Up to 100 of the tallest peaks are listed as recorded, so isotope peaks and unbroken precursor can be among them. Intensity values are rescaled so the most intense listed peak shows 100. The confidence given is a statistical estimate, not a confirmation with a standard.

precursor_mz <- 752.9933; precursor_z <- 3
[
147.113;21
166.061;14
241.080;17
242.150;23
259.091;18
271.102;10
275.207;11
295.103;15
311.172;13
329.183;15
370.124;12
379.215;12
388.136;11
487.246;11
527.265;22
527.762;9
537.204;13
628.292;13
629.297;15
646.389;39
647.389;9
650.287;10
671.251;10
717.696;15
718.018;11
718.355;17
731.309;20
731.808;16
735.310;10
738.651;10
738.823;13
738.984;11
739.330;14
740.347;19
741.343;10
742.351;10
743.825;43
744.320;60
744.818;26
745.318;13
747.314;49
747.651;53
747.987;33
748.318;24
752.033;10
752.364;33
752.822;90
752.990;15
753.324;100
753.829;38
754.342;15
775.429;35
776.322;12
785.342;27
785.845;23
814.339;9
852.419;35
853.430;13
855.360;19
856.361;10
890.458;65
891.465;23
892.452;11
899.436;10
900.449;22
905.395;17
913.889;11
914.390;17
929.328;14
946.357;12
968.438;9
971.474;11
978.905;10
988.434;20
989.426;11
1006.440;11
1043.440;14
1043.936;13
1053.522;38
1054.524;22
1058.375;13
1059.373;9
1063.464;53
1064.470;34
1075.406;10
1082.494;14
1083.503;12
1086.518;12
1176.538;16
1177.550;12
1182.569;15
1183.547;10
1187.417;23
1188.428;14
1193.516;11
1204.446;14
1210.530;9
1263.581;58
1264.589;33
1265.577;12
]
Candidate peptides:
- [+43.0058]-KEEEEEEEEYDEGSNLKK | 0.99
Mods: carbamylation on the N-terminus
Chemical formula: C92H141N23O43
Calculated mass: 2255.9554 Da
Share of listed intensity explained: 37%
Bond coverage: 12 of 17
Organism: Homo sapiens
Observed mass: 2255.958 Da
Order taken from the database: G13-L16
Fragment matches:
147.113 y1
275.207 y2
370.124 internal EEE-H2O
379.215 y7-H2O 2+
388.136 internal EEE
527.265 y9 2+
527.762 y9 2+ iso1
646.389 y6
647.389 y6 iso1
671.251 b5-NH3
747.314 prec-NH3 3+
747.651 prec-NH3 3+ iso1
747.987 prec-NH3 3+ iso2
748.318 prec-NH3 3+ iso3
752.990 prec 3+
775.429 y7
785.342 y13 2+
785.845 y13 2+ iso1
890.458 y8
891.465 y8 iso1
905.395 y15-H2O 2+
914.390 y15 2+
929.328 b7-NH3
946.357 b7
978.905 y16 2+
1043.440 y17 2+
1043.936 y17 2+ iso1
1053.522 y9
1054.524 y9 iso1
1058.375 b8-NH3
1059.373 b8-NH3 iso1
1075.406 b8
1182.569 y10
1187.417 b9-NH3
1188.428 b9-NH3 iso1
1204.446 b9

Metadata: The sample derives from Homo sapiens. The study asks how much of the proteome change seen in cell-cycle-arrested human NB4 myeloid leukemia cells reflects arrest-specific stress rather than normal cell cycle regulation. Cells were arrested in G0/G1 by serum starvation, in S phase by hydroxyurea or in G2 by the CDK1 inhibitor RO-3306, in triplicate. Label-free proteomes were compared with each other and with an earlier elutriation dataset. The sample: strain: NB4; material: cells; medium: RPMI-1640; method: label-free nanoLC-MS/MS, Q Exactive, Top10 HCD. Peptides were produced with trypsin as the protease. Peptides were fragmented with HCD.